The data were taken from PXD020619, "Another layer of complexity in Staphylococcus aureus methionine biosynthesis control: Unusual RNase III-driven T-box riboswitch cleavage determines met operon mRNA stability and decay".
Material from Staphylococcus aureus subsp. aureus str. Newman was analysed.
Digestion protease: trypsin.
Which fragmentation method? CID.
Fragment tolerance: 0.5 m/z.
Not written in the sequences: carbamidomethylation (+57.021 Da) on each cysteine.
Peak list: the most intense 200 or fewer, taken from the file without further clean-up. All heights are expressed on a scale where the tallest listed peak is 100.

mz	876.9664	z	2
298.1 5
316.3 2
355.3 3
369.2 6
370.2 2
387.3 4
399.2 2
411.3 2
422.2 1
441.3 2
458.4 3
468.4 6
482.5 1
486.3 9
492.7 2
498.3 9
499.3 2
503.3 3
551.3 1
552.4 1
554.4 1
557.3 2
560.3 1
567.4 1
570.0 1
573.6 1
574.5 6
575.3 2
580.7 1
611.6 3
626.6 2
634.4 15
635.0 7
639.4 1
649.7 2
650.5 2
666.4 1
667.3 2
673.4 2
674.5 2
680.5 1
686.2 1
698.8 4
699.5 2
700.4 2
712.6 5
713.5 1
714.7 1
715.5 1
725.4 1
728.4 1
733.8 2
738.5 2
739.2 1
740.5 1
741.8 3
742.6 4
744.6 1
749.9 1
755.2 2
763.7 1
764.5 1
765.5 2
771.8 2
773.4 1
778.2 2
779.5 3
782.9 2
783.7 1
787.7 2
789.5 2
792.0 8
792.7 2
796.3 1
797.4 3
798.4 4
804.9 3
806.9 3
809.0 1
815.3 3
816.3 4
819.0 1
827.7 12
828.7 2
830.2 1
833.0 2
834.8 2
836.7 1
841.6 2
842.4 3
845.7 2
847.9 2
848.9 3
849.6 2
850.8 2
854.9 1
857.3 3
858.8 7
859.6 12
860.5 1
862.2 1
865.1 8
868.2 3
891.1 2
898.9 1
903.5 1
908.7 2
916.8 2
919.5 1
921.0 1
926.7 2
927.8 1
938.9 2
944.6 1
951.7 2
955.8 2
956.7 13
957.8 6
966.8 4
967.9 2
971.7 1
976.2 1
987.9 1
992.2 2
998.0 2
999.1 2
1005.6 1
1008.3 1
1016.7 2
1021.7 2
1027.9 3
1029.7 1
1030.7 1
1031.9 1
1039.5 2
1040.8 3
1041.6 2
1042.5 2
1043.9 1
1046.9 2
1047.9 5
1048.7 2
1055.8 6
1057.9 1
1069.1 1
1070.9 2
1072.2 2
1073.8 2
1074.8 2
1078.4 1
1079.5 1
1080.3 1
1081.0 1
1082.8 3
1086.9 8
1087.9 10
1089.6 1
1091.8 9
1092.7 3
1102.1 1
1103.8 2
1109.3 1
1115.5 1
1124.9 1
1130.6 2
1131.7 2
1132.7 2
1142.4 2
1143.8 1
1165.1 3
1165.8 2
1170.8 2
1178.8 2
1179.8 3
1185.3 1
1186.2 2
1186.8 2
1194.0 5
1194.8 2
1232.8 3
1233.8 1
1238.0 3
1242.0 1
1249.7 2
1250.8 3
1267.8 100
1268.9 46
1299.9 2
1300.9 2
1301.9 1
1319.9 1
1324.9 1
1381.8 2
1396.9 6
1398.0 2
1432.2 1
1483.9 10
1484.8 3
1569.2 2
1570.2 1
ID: VAVSEPDVEDTISILR(+10)
Certainty: 0.99
Modified residues: a heavy SILAC label on R16
Precursor error: +0.1 ppm
Share of listed intensity explained: 42%
Cleavages seen: 10 of 15
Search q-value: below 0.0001
Protein match: Chaperone protein ClpB (clpB, Q99VB5)
Position in protein: 335-350
Measured neutral mass: 1751.918 Da
Order not fixed by the main ion series: V1-A2, E9-D10, S13-R16
Fragment assignments: a5 = 458.4; b5-H2O = 468.4; b5 = 486.3; y4 = 498.3; y4 isotope = 499.3; y5 = 611.6; y11++ = 634.4; y6 = 712.6; y6 isotope = 713.5; b8-H2O = 779.5; y14++ = 792.0; b8 = 797.4; y7 or y15++ = 827.7; y8 = 956.7; y8 isotope = 957.8; y9 = 1055.8; y10 = 1170.8; y11-H2O = 1249.7; y11-NH3 = 1250.8; y11 = 1267.8; y11 isotope = 1268.9; y12 = 1396.9; y12 isotope = 1398.0; y13 = 1483.9; y13 isotope = 1484.8